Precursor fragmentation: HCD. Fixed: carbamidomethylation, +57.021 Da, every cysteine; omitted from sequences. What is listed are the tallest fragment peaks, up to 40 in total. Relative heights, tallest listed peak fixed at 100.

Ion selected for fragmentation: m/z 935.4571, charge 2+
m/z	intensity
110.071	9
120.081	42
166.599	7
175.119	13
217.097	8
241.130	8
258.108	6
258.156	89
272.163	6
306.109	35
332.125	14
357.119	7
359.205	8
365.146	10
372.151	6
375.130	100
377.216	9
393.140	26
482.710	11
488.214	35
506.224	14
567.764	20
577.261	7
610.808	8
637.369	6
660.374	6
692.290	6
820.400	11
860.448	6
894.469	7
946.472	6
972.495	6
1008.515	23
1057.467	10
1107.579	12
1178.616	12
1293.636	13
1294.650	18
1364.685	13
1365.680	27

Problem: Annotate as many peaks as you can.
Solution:
m/z 175.119: y1
m/z 377.216: y3
m/z 637.369: y5
m/z 894.469: y7
m/z 1008.515: y8
m/z 1107.579: y9
m/z 1178.616: y10
m/z 1293.636: y11
m/z 1364.685: y12
m/z 306.109: b2
m/z 393.140: b3
m/z 506.224: b4
m/z 577.261: b5
m/z 692.290: b6
m/z 258.156: y2-H2O
m/z 359.205: y3-H2O
m/z 375.130: b3-H2O
m/z 488.214: b4-H2O
m/z 365.146: a3
m/z 258.108: QE internal
m/z 272.163: SLA internal
m/z 372.151: NQE internal
m/z 120.081: immonium F
m/z 1294.650: y11 M+1

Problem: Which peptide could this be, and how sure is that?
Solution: (+43.01)-DFSLADAVNQEFLTTR [secure, 99%]

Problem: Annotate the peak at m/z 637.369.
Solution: The m/z 637.369 peak is y5, meaning the last 5 residues (FLTTR), charge 1+.

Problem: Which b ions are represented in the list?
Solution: b2, b3, b4, b5 and b6.

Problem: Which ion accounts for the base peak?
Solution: Assignment for m/z 375.130: b3-H2O, i.e. the first 3 residues (DFS), charge 1+ after loss of water.

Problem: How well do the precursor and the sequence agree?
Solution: The theoretical value, m/z 935.4525, yields a relative error of +4.9 ppm.